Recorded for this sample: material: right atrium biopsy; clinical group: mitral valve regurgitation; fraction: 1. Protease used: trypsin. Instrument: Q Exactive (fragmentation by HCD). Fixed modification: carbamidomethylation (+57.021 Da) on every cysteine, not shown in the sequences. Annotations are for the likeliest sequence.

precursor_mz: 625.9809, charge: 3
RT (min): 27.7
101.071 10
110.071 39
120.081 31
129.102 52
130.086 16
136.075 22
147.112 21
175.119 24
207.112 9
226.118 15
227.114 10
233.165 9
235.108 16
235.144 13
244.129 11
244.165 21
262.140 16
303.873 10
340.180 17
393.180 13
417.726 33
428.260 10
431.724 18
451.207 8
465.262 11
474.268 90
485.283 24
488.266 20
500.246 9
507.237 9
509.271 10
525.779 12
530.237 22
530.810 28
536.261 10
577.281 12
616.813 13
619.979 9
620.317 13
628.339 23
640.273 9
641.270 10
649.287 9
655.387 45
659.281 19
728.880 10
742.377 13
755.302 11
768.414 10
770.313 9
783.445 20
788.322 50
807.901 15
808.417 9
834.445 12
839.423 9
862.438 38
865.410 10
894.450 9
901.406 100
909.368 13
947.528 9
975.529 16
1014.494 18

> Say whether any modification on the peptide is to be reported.
No, none to report.

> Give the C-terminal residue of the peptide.
K, that is, lysine.

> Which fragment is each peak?
110.071 imm. H
120.081 imm. F
129.102 y1-H2O
130.086 y1-NH3
147.112 y1
207.112 SF-CO internal
235.108 SF internal
244.129 y2-H2O
262.140 y2
393.180 y3
431.724 b7 2+
451.207 y7 2+
488.266 b8 2+
500.246 b4
530.237 y4
619.979 prec-H2O 3+
620.317 prec-H2O 3+ isotope
628.339 b5
641.270 y5-H2O
659.281 y5
742.377 b12 2+
770.313 y6-H2O
788.322 y6
807.901 b13 2+
834.445 a7
862.438 b7
865.410 b14 2+
901.406 y7
947.528 a8
975.529 b8
1014.494 y8

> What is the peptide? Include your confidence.
IDRDKSFILEEHMDK
Est. probability: 99%
Could also be: n/a

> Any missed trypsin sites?
2 (after R3 and K5).

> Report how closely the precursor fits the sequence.
With a calculated m/z of 625.9805, the error comes to +0.7 ppm.

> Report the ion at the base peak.
Peak m/z 901.406 -> y7: the last 7 residues (LEEHMDK), charge 1+.